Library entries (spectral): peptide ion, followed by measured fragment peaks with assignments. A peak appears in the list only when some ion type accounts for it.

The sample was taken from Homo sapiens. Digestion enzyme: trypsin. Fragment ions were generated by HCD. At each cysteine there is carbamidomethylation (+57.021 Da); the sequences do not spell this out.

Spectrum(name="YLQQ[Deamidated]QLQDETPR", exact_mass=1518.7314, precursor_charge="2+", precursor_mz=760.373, msms=[(136.08, 55, "Y immonium"), (175.12, 7, "y1"), (242.15, 17, "int. LQ"), (249.16, 99, "a2"), (255.15, 6, "y2-NH3"), (258.11, 28, "int. QQ[Deamidated]"), (272.17, 61, "y2"), (277.15, 38, "b2"), (371.19, 7, "int. LQQ[Deamidated]"), (373.22, 38, "y3"), (386.17, 15, "int. QQ[Deamidated]Q"), (405.21, 34, "b3"), (484.25, 7, "y4-H2O"), (502.26, 41, "y4"), (534.26, 15, "b4"), (613.29, 62, "y10-H2O^2"), (617.29, 71, "y5"), (622.30, 9, "y10^2"), (645.29, 7, "b5-NH3"), (662.31, 11, "b5"), (727.34, 11, "y6-H2O"), (728.32, 13, "y6-NH3"), (745.35, 90, "y6"), (775.40, 7, "b6"), (858.43, 95, "y7"), (968.49, 7, "y8-H2O"), (969.46, 21, "y8-NH3"), (986.49, 71, "y8"), (1097.52, 11, "y9-H2O"), (1115.53, 100, "y9"), (1225.58, 10, "y10-H2O"), (1226.57, 26, "y10-NH3"), (1243.59, 58, "y10")])
Confidence: almost certain, 99%

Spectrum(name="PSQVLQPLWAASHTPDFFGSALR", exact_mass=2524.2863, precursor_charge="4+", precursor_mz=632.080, msms=[(101.07, 37, "Q immonium"), (110.07, 28, "H immonium"), (120.08, 100, "F immonium"), (159.09, 61, "W immonium"), (175.12, 29, "y1"), (183.15, 38, "int. PL-CO"), (211.14, 14, "int. PL"), (213.09, 5, "int. PD"), (216.10, 12, "int. SQ"), (225.10, 16, "int. SH"), (239.11, 12, "int. HT"), (242.15, 12, "int. LQ"), (295.14, 29, "b3-H2O"), (313.15, 45, "b3"), (384.23, 12, "a4"), (412.22, 50, "b4"), (446.27, 11, "y4"), (503.30, 40, "y5"), (525.31, 21, "b5"), (615.31, 16, "y11-H2O^2"), (635.35, 5, "b6-H2O"), (650.36, 16, "y6"), (653.36, 30, "b6"), (797.43, 30, "y7"), (863.49, 5, "b8"), (912.45, 5, "y8"), (1009.51, 64, "y9"), (1110.55, 21, "y10")])
Confidence: almost certain, 99%